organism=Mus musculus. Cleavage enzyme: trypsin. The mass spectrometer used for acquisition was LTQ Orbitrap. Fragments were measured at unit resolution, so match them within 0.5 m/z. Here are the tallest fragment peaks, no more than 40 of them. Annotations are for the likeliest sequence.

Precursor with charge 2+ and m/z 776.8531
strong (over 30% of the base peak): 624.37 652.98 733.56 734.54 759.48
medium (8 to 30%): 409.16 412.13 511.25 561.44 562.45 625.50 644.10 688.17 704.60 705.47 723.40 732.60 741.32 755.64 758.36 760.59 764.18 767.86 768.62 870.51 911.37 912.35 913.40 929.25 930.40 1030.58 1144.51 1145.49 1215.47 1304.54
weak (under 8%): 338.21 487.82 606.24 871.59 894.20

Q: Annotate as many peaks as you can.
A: y3 338.21 | b3 or y4 409.16 | y6-H2O 606.24 | y6 624.37 | y6 isotope 625.50 | y11 2+ 652.98 | y7-H2O 705.47 | y7 723.40 | prec-H2O 2+ 767.86 | y8 870.51 | y8 isotope 871.59 | b7-H2O 911.37 | b7-NH3 912.35 | b7-NH3 isotope 913.40 | b7 929.25 | b7 isotope 930.40 | y9 1030.58 | y10 1144.51 | y10 isotope 1145.49 | b10 1215.47 | y11 1304.54

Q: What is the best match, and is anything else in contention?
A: TFC[+57.0215]NC[+57.0215]FVSQAGQK[+6.0201]
Confidence in the match: 99%